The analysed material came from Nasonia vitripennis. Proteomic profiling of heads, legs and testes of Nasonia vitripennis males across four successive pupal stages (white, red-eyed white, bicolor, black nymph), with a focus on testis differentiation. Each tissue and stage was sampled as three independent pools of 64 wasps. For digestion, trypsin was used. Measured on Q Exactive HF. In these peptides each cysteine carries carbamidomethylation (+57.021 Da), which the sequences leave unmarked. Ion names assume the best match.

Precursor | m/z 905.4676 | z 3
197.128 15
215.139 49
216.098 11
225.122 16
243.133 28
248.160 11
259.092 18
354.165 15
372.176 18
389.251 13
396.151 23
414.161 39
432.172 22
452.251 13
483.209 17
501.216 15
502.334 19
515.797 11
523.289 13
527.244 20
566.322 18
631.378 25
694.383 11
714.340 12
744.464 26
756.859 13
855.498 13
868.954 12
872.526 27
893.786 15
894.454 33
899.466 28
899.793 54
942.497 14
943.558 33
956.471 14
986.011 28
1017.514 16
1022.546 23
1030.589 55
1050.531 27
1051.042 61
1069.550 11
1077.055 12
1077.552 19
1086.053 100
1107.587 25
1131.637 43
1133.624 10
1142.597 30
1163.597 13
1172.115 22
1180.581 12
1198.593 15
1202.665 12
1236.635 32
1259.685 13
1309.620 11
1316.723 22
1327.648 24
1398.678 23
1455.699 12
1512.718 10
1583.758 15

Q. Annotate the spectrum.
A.
a2: 215.139
b2-H2O: 225.122
b2: 243.133
int(EE): 259.092
b3-H2O: 354.165
b3: 372.176
y3: 389.251
b4-H2O: 483.209
b4: 501.216
y4: 502.334
y9++: 515.797
y10++: 566.322
y5: 631.378
y14++: 694.383
y6: 744.464
b14++: 756.859
y7-NH3: 855.498
y7: 872.526
prec-H2O+++: 899.466
prec-NH3+++: 899.793
y8: 943.558
b8: 956.471
y19++: 1022.546
y9: 1030.589
y20++: 1051.042
b9: 1069.550
y21++: 1107.587
y10: 1131.637
y22++: 1172.115
b10-H2O: 1180.581
b10: 1198.593
y11: 1202.665
y23++: 1236.635
y12: 1259.685
b11-H2O: 1309.620
y13: 1316.723
b11: 1327.648
b12: 1398.678
b13: 1455.699
b14: 1512.718
b15: 1583.758

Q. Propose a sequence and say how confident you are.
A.
- ELEELGERLEEAGGATSAQIELNKK (prob. 99%)